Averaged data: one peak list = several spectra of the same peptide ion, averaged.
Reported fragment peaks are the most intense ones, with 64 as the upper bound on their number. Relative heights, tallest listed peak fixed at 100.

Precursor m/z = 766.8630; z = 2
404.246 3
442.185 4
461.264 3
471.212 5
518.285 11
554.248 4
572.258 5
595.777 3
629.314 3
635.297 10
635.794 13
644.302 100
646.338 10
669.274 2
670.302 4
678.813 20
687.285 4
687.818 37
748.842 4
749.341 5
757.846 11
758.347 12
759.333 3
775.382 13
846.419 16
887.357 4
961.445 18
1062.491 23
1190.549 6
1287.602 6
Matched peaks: y4 404.246, int(PQTD) 442.185, y5 461.264, b5 471.212, y6 518.285, b6-H2O 554.248, b6 572.258, y12²⁺ 595.777, y7-NH3 629.314, y13-H2O²⁺ 635.297, y13-NH3²⁺ 635.794, y13²⁺ 644.302, y7 646.338, b7-H2O 669.274, y14-H2O²⁺ 678.813, b7 687.285, y14²⁺ 687.818, p-H2O²⁺ 757.846, p-H2O²⁺ isotope 758.347, y8 775.382, y9 846.419, b9 887.357, y10 961.445, y11 1062.491, y12 1190.549, y13 1287.602
Best match: ASSPQTDAEQGGGSLK
ID confidence: secure, 99%
Modified residues: none; Theoretical neutral mass: 1531.7114 Da; Bonds covered: 11 of 15; Order not shown by the fragments: A1-S2, G13-K16

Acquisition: Species sampled: Zea mays. The data were collected using CID fragmentation.